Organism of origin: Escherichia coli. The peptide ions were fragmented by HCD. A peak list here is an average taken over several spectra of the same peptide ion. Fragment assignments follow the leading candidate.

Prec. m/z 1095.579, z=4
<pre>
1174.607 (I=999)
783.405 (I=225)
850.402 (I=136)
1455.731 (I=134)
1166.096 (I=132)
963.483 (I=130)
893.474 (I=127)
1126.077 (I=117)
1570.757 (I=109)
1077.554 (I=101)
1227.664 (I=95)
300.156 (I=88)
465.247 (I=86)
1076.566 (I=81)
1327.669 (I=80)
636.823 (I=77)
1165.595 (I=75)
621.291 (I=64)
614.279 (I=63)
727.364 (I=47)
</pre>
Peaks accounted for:
y6 621.29
y8 +TQ 850.40
y9 +L 963.48
y10 +L 1076.57
y13 +GGH 1327.67
y14 +Q 1455.73
y15 +D 1570.76
y21^2 1077.55
y22^2 +P 1126.08
y23^2 +P 1174.61
y23^3 783.41
b3 +ALD 300.16
b6 +EGQ 614.28
b7 +I 727.36
y23-NH3^2 1166.10
PPGNV internal 465.25
Best candidate: ALDEGQISAIVHLVSSAVAGLPPGNVTLVDQGGHLLTQSNTSGR
Confidence in the match: strong, 90%
Modified residues: none
Elemental formula: C188H312N56O64
Calculated mass: 4378.2881 Da
Explained intensity: 87%
Bonds covered: 13 of 43
Protein's organism: Escherichia coli